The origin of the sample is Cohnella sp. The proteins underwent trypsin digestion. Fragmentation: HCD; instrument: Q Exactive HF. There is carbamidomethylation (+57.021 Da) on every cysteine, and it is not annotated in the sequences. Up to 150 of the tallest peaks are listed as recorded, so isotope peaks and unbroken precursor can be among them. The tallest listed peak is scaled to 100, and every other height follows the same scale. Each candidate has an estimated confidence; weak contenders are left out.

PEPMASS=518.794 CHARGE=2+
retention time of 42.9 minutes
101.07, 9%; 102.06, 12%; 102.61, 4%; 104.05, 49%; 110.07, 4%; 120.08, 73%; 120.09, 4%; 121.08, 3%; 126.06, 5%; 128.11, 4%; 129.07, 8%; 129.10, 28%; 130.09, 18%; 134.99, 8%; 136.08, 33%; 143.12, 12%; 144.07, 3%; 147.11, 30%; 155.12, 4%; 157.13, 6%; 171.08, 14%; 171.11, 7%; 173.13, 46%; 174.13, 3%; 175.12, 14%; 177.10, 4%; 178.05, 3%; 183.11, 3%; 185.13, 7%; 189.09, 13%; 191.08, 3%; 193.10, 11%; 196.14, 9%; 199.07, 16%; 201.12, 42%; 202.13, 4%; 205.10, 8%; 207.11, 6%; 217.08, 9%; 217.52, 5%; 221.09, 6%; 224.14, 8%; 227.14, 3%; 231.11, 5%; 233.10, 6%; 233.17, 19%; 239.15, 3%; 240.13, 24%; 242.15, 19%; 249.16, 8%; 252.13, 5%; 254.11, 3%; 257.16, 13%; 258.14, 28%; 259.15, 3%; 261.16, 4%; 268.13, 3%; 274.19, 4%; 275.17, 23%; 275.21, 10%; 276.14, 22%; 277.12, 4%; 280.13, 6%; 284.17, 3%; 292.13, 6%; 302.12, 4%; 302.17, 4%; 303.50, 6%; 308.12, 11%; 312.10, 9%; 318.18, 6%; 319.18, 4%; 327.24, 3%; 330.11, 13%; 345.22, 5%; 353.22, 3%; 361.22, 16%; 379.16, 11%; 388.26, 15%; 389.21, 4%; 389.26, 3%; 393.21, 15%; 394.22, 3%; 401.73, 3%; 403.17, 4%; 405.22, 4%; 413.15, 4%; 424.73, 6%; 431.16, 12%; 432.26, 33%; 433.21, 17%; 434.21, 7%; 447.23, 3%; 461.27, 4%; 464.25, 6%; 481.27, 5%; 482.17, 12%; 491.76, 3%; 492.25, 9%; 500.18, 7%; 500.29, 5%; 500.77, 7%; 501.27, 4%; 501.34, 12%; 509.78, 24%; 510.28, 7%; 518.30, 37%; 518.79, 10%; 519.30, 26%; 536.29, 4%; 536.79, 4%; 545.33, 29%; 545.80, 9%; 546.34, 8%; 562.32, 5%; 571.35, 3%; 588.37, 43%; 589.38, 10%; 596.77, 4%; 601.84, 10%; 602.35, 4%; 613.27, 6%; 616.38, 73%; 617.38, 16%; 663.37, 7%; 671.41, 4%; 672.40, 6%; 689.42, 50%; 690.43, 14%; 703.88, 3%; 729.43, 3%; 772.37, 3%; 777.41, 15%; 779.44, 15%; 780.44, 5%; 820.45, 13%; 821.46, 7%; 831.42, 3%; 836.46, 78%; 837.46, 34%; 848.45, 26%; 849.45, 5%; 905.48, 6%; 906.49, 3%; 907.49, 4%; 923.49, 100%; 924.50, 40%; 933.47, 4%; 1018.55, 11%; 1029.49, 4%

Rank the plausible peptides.
ISGYALASVR - 99%

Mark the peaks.
- y9, 923.49
- y8, 836.46
- y6, 616.38
- a2, 173.13
- b2, 201.12
- y9 iso1, 924.50
- y8 iso1, 837.46
- Y immonium, 136.08
- y4, 432.26
- b3, 258.14
- b3-H2O, 240.13
- prec-H2O^2, 509.78
- y3, 361.22
- y6 iso1, 617.38
- y7, 779.44
- y1, 175.12
- y2-NH3, 257.16
- internal SGY, 308.12
- internal SGYA, 379.16
- prec^2, 518.79
- b5, 492.25
- prec-H2O^2 iso1, 510.28
- internal GYA, 292.13
- a5, 464.25
- y9-H2O, 905.48
- b2 iso1, 202.13
- y2, 274.19
- a2 iso1, 174.13
- b2-H2O, 183.11
- b3 iso1, 259.15